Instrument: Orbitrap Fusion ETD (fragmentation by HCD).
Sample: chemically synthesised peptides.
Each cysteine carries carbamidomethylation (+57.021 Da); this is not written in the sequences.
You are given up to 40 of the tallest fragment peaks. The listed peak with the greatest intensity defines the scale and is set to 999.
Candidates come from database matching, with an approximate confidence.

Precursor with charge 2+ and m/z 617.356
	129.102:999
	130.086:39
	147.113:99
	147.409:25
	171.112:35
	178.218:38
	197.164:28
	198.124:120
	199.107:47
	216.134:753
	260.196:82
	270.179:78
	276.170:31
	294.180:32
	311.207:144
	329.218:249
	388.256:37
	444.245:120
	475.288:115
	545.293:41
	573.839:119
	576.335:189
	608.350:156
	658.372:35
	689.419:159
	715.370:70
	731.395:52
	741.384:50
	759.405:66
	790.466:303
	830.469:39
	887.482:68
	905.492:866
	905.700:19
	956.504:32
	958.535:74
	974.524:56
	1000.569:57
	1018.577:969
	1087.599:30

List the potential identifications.
SKIDTLTSQLK [0.99]

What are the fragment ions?
y(1)-H2O 129.102, y(9) 1018.577, y(8) 905.492, b(2) 216.134, y(7) 790.466, b(3) 329.218, y(5) 576.335, y(6) 689.419, p-H2O++ 608.350, b(3)-H2O 311.207, b(2)-H2O 198.124, b(4) 444.245, y(10)++ 573.839, y(4) 475.288, y(1) 147.113, y(2) 260.196, y(8)-H2O 887.482, y(9)-H2O 1000.569, b(2)-NH3 199.107, b(5) 545.293, y(1)-NH3 130.086, y(3) 388.256, b(6) 658.372, b(9)-H2O 956.504, b(10) 1087.599